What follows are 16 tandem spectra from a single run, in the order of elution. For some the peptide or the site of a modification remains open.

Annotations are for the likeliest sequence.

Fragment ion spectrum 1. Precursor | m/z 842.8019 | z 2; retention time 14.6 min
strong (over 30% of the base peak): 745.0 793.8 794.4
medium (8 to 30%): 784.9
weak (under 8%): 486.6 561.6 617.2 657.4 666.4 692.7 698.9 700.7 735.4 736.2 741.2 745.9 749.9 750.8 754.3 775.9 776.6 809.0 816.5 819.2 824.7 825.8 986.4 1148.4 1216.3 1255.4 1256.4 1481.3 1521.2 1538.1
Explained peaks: 986.4 is y8 | 666.4 is y11(2+) | 700.7 is y12-H3PO4(2+) | 1255.4 is b11-H3PO4 | 692.7 is b12-H3PO4(2+) | 793.8 is parent-H3PO4(2+) | 1256.4 is b11-H3PO4 13C
Top hit: SVS[Phospho]DDDS[Phospho]EETQKGK, probable, 85%; SVS[Phospho]DDDSEET[Phospho]QKGK, outside chance, 5%; S[Phospho]VSDDDS[Phospho]EETQKGK, outside chance, 5%

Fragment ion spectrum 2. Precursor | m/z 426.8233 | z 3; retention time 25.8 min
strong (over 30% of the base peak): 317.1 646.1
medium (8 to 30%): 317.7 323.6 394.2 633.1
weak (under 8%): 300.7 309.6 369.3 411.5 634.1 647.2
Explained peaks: 369.3 is y3 | 633.1 is y5 | 317.1 is y5(2+) | 646.1 is b5 | 323.6 is b5(2+) | 394.2 is parent-H3PO4(3+) | 634.1 is y5 13C | 647.2 is b5 13C
Top hit: HDT[Phospho]PDPS[Phospho]PPR, uncertain, 60%

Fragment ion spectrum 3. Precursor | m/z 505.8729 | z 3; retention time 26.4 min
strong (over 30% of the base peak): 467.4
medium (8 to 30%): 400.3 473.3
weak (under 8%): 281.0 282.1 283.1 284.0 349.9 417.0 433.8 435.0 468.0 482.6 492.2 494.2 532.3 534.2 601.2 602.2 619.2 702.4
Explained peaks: 534.2 is y4 | 400.3 is y7(2+) | 482.6 is b8-H2O(2+) | 473.3 is parent-H3PO4(3+)
Top hit: ERS[Phospho]PS[Phospho]PPAVQC[Carbamidomethyl]K, probable, 90%

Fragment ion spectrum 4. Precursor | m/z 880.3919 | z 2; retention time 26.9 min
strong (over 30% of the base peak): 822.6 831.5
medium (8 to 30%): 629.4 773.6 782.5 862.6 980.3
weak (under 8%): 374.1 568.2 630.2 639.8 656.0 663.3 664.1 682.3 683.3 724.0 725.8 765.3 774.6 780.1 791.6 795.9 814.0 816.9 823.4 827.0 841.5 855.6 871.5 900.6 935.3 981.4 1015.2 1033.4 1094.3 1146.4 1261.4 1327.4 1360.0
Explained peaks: 374.1 is y3 | 629.4 is y6 | 980.3 is y9 | 1094.3 is y10 | 1261.4 is y11 | 780.1 is b7 | 568.2 is b6-H3PO4 | 682.3 is b7-H3PO4 | 1033.4 is b10-H3PO4 | 831.5 is parent-H3PO4(2+) | 981.4 is y9 13C
Top hit: VLTANS[Phospho]NPSS[Phospho]PSAAKR, favoured, 65%; VLT[Phospho]ANSNPSS[Phospho]PSAAKR, outside chance, 15%; VLTANSNPS[Phospho]S[Phospho]PSAAKR, outside chance, 10%

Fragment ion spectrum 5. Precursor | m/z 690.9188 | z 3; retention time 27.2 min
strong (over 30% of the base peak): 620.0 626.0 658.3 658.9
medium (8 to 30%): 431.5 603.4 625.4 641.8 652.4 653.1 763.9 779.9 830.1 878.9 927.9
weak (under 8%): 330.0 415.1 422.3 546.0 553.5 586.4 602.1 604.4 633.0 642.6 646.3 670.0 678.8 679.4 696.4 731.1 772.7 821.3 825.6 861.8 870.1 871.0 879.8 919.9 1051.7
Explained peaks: 431.5 is y8(2+) | 546.0 is y10(2+) | 603.4 is y11(2+) | 696.4 is y13(2+) | 779.9 is y14(2+) | 927.9 is y16(2+) | 821.3 is y15-H3PO4(2+) | 878.9 is y16-H3PO4(2+) | 415.1 is b4-H3PO4 | 658.3 is parent-H3PO4(3+)
Top hit: TDDT[Phospho]S[Phospho]GEDNDEKEAVASK, favoured, 80%; T[Phospho]DDTS[Phospho]GEDNDEKEAVASK, outside chance, 5%

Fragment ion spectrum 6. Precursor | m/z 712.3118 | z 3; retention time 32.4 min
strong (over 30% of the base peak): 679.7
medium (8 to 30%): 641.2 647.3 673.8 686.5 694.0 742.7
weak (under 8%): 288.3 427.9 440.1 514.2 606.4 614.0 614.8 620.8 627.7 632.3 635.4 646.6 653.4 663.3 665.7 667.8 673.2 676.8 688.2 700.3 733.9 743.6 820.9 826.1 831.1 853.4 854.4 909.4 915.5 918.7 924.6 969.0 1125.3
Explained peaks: 288.3 is y2 | 514.2 is y4 | 686.5 is y6 | 854.4 is y8 | 742.7 is y14(2+) | 918.7 is y17(2+) | 641.2 is b12(2+) or b13-H3PO4(2+) | 679.7 is parent-H3PO4(3+)
Top hit: GNKS[Phospho]PSPPPDGS[Phospho]PAATPEIR, uncertain, 45%; GNKSPS[Phospho]PPPDGS[Phospho]PAATPEIR, uncertain, 40%

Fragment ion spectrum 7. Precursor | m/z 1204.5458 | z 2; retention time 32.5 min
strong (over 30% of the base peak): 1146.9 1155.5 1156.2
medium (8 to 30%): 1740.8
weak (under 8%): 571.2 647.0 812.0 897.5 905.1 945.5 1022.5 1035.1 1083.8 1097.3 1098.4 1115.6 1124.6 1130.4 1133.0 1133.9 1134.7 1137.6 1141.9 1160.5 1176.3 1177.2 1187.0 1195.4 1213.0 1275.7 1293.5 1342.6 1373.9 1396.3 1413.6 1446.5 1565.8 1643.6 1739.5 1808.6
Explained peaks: 1342.6 is y13 | 1413.6 is y14 | 1739.5 is y17 | 1808.6 is y18-H3PO4 | 905.1 is y18-H3PO4(2+) | 571.2 is b5-H3PO4 | 1097.3 is b10-H3PO4 | 1177.2 is b10-H2O | 1446.5 is b13-H2O | 1155.5 is parent-H3PO4(2+)
Top hit: [Acetyl]-AEMKS[Phospho]PTKAEPATPAEAAQSDR, favoured, 75%; [Acetyl]-AEMKSPTKAEPAT[Phospho]PAEAAQSDR, outside chance, 15%

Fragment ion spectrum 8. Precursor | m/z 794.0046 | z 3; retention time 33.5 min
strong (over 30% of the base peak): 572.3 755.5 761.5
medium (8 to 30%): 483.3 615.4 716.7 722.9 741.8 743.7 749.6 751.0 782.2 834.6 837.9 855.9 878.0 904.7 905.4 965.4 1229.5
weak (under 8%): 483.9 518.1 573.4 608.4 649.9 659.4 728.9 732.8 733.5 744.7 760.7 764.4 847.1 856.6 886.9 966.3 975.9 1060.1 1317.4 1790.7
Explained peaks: 572.3 is y6 | 965.4 is y10 | 483.3 is y10(2+) | 1229.5 is y12 | 615.4 is y12(2+) | 834.6 is y16(2+) | 878.0 is y17(2+) | 975.9 is y19(2+) | 751.0 is y21(3+) | 1060.1 is b20(2+) | 518.1 is y11-H3PO4(2+) | 649.9 is y13-H3PO4(2+) | 741.8 is y15-H3PO4(2+) | 608.4 is b5-H2O | 1317.4 is b12-H3PO4 | 659.4 is b12-H3PO4(2+) | 1790.7 is b16-H2O | 855.9 is b16-H3PO4(2+) | 904.7 is b17-H3PO4(2+) or b16(2+) | 761.5 is parent-H3PO4(3+) | 573.4 is y6 13C
Top hit: EHYPVSSPSS[Phospho]PS[Phospho]PPAQPGGVSR, uncertain, 50%; EHYPVSS[Phospho]PSSPS[Phospho]PPAQPGGVSR, outside chance, 20%; EHYPVSS[Phospho]PSS[Phospho]PSPPAQPGGVSR, outside chance, 5%

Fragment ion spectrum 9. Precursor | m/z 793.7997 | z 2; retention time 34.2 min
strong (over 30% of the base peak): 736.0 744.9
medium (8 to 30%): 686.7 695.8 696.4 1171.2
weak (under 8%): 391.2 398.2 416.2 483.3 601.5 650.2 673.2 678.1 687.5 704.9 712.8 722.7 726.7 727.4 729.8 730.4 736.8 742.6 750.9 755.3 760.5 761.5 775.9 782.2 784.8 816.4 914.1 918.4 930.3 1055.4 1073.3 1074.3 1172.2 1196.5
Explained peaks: 391.2 is y3 | 673.2 is y5 | 1171.2 is y9 | 1073.3 is y9-H3PO4 | 601.5 is y10-H3PO4(2+) | 816.4 is b7-H3PO4 | 744.9 is parent-H3PO4(2+) | 784.8 is parent-H2O(2+) | 1172.2 is y9 13C
Top hit: WTKPS[Phospho]SFS[Phospho]DSER, uncertain, 50%; WTKPSS[Phospho]FS[Phospho]DSER, uncertain, 40%

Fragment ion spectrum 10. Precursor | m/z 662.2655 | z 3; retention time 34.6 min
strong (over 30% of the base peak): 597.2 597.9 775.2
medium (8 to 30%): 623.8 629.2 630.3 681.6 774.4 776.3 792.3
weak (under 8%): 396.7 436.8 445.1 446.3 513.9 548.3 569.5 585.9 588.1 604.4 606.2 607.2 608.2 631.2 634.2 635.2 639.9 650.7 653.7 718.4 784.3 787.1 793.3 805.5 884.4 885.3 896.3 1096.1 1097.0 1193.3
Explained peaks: 1193.3 is y10 | 597.2 is y10(2+) | 681.6 is y12(2+) | 792.3 is b7 | 548.3 is y10-H3PO4(2+) | 623.8 is y11-H2O(2+) | 606.2 is b5-H2O | 607.2 is b5-NH3 | 774.4 is b7-H2O | 775.2 is b7-NH3 | 585.9 is b11-H3PO4(2+) | 634.2 is b12-H3PO4(2+) | 776.3 is b7-NH3 13C | 793.3 is b7 13C
Top hit: QRS[Phospho]GDPAPPDS[Phospho]PSWEAK, favoured, 80%; QRS[Phospho]GDPAPPDSPS[Phospho]WEAK, outside chance, 10%

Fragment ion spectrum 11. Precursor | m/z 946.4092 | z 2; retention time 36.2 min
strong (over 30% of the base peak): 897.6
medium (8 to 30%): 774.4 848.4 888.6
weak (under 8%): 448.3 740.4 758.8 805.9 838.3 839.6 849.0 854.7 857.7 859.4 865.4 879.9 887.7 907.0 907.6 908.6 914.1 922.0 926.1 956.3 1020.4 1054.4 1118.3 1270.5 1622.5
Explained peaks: 448.3 is y3 | 774.4 is y6 | 1054.4 is y8 | 838.3 is b7 | 740.4 is b7-H3PO4 | 907.6 is b8-H3PO4 | 1020.4 is b9-H3PO4 | 897.6 is parent-H3PO4(2+) | 908.6 is b8-H3PO4 13C
Top hit: LRGQS[Phospho]TDS[Phospho]LPQTIC[Carbamidomethyl]R, probable, 90%; LRGQST[Phospho]DS[Phospho]LPQTIC[Carbamidomethyl]R, outside chance, 10%

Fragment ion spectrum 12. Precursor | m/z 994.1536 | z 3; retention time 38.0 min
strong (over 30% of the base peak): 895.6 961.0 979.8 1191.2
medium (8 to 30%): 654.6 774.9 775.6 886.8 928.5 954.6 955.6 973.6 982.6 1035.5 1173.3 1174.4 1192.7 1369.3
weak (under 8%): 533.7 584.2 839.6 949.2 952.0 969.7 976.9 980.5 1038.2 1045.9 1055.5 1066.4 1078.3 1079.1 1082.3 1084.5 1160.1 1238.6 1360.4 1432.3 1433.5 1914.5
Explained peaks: 584.2 is y6 | 1066.4 is y12 | 533.7 is y12(2+) | 654.6 is y15(2+) | 774.9 is y18(2+) | 895.6 is y21(2+) | 1045.9 is y24(2+) | 1191.2 is b12 | 1432.3 is b15 | 1914.5 is b21 | 1035.5 is b23(2+) | 1369.3 is b31(2+) | 1433.5 is y17-H2O | 1173.3 is b12-H2O | 886.8 is y21-NH3(2+) or y21-H2O(2+) | 1174.4 is b12-H2O 13C
Top hit: TNLTSQSSATSLPGSPGSPGSPGSPGSPGSVPK, probable, 90%

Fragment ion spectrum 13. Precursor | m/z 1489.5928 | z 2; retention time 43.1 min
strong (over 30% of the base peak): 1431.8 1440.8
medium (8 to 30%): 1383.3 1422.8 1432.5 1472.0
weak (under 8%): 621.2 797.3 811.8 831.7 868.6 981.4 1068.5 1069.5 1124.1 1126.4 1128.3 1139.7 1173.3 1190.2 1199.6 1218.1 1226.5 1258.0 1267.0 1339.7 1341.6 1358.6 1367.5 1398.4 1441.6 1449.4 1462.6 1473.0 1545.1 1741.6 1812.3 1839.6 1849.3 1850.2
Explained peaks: 868.6 is y10 | 1139.7 is y13 | 1267.0 is y25(2+) | 1431.8 is y28(2+) | 1218.1 is y25-H3PO4(2+) | 1339.7 is y27-H3PO4(2+) | 1383.3 is y28-H3PO4(2+) | 1741.6 is b16-H3PO4 | 1440.8 is parent-H3PO4(2+)
Top hit: DSQDTSAEQS[Phospho]DHDDEVASLASASGGFGSK, uncertain, 55%; DSQDTS[Phospho]AEQSDHDDEVASLASASGGFGSK, outside chance, 20%; DSQDT[Phospho]SAEQSDHDDEVASLASASGGFGSK, outside chance, 10%

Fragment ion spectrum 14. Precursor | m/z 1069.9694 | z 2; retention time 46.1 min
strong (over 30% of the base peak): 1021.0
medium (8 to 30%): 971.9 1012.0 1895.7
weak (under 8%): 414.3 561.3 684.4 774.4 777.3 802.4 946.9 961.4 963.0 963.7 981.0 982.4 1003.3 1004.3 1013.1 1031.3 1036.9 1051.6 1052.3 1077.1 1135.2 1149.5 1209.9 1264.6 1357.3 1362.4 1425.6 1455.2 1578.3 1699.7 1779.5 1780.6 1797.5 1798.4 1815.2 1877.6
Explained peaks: -
Top hit: unassigned

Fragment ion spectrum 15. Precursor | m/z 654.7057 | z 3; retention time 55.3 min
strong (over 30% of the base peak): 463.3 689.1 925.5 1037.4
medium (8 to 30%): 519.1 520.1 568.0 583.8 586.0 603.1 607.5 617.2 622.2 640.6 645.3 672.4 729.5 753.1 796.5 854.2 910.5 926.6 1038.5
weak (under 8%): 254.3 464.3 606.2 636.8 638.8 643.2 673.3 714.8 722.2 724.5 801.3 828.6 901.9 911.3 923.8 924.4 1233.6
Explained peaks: 729.5 is y6 | 828.6 is y7 | 925.5 is y8 | 463.3 is y8(2+) | 1037.4 is b10 | 519.1 is b10(2+) | 568.0 is b11(2+) | 1233.6 is b12 | 617.2 is b12(2+) | 724.5 is b14(2+) | 926.6 is y8 13C | 1038.5 is b10 13C
Top hit: QPLFSPGPRGPVLTPSRR, uncertain, 60%

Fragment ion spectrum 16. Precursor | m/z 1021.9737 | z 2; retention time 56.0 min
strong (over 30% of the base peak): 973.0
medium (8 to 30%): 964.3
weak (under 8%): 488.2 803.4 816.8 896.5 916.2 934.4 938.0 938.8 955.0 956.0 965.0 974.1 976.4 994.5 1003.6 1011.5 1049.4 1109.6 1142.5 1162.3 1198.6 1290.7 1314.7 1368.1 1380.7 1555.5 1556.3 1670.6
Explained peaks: 803.4 is y7 | 934.4 is y8 | 1049.4 is y9 | 1290.7 is y11 | 938.8 is y16(2+) | 1109.6 is b9 | 1555.5 is b13 | 1670.6 is b14 | 896.5 is b8-H3PO4 | 976.4 is b8-H2O | 1011.5 is b9-H3PO4 | 1142.5 is b10-H3PO4 | 973.0 is parent-H3PO4(2+)
Top hit: S[Phospho]NENLDKIDMSLDDIIK, secure, 99%

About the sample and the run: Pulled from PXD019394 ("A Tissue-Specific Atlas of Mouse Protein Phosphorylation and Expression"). The biological source of the sample is Mus musculus. Recorded for this sample: run type: fraction series; material: testis; extract: phosphopeptides, SCX-IMAC enrichment; fraction: 6. The proteins had been digested by trypsin. These are CID spectra acquired on LTQ Orbitrap. Fragments were measured at unit resolution, so match them within 0.5 m/z.